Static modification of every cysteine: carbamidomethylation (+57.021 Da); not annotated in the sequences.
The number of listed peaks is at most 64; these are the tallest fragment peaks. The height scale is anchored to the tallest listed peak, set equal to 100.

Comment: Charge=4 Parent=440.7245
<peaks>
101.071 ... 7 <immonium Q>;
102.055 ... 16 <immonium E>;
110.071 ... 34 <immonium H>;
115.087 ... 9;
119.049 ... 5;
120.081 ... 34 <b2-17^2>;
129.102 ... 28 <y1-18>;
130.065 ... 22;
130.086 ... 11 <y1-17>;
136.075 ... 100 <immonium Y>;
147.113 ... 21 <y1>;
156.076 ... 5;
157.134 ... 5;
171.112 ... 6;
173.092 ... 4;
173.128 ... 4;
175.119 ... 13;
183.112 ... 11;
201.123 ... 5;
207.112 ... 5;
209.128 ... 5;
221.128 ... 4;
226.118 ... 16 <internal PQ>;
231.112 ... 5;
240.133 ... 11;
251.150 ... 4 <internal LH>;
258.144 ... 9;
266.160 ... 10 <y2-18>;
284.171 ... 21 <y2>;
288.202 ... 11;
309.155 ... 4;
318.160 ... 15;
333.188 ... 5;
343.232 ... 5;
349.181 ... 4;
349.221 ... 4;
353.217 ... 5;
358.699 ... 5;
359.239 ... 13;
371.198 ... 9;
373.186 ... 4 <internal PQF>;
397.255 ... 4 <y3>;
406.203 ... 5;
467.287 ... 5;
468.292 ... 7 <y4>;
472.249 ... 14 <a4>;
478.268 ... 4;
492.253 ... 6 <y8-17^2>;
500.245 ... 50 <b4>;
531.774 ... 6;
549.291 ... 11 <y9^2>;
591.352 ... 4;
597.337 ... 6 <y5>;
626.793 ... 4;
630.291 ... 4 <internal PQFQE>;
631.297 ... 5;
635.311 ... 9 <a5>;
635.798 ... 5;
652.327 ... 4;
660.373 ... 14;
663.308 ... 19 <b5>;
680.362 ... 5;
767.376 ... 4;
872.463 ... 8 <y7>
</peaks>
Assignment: VRDEYPQFQEALHK (near certain, 99%)
Formula: C79H118N22O24; Explained intensity: 62%; Species: Homo sapiens; Measured neutral mass: 1758.869 Da

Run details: Sample origin: Homo sapiens. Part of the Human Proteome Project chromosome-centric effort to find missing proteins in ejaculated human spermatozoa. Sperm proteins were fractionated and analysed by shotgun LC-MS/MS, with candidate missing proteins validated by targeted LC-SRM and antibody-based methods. Recorded for this sample: material: ejaculated spermatozoa. Protease: trypsin. Frag. method: HCD.